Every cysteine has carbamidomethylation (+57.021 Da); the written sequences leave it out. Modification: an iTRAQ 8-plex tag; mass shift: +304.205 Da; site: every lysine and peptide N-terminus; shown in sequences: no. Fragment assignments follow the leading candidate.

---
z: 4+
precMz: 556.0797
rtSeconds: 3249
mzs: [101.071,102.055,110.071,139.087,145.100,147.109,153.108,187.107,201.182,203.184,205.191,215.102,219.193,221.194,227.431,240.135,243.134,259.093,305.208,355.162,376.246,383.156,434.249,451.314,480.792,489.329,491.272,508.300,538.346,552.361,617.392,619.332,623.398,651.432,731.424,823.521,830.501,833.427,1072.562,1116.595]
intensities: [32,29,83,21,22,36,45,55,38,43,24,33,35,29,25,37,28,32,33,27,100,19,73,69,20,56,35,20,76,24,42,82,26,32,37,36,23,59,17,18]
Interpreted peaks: imm(Q) 101.07, imm(E) 102.06, whole tag 305.21, b(1) 376.25, y(1) 451.31, b(2) 489.33, y(2) 538.35, b(3) 617.39, y(3) 651.43, b(4) 731.42, b(5) 830.50, b(8) 1116.60
Ranked matches:
1) AIQNVNDGILEVLSK (0.99)
Bonds covered: 9 of 14
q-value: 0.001
Precursor neutral mass: 2220.290 Da

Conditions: The sample was obtained from Capra hircus. The sample: strain: Anhui white goat; material: ovary; itraq mix: prepubertal and pubertal ovaries. Cleavage enzyme: trypsin. Measured on Q Exactive HF.